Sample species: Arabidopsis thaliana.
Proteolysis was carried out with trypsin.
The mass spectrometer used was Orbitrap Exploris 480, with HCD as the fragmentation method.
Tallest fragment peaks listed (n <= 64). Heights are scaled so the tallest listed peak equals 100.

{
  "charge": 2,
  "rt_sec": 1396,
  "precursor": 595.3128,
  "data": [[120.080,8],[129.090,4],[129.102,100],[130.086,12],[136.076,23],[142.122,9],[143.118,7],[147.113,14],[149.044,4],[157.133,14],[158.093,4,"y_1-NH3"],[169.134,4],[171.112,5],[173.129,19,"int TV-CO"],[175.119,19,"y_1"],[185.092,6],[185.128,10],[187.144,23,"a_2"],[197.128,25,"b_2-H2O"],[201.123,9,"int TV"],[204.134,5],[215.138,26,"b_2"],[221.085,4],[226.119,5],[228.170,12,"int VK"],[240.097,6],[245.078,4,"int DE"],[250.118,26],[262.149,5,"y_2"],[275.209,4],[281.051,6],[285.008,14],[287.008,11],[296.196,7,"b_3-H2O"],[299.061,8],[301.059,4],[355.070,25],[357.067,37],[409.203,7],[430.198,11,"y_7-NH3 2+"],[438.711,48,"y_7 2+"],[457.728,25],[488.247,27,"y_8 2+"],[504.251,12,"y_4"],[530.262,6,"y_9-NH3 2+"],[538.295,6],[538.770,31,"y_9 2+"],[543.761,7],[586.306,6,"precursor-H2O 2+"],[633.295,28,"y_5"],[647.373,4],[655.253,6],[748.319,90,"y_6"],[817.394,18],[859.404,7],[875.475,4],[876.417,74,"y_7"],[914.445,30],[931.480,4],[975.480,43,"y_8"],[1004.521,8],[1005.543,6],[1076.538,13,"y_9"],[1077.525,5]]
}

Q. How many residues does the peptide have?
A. A total of 10 residues.

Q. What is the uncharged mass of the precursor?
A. 1188.611 Da, the result of (m/z minus 1.00728) times 2.

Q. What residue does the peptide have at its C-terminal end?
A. Arginine, symbol R.

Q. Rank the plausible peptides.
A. ITVKDEQNSR
Conf.: 99%

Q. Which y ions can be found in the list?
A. y1, y2, y4, y5, y6, y7, y8 and y9.

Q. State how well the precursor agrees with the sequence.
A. Calculation gives m/z 595.3122, hence an error of +1.0 ppm.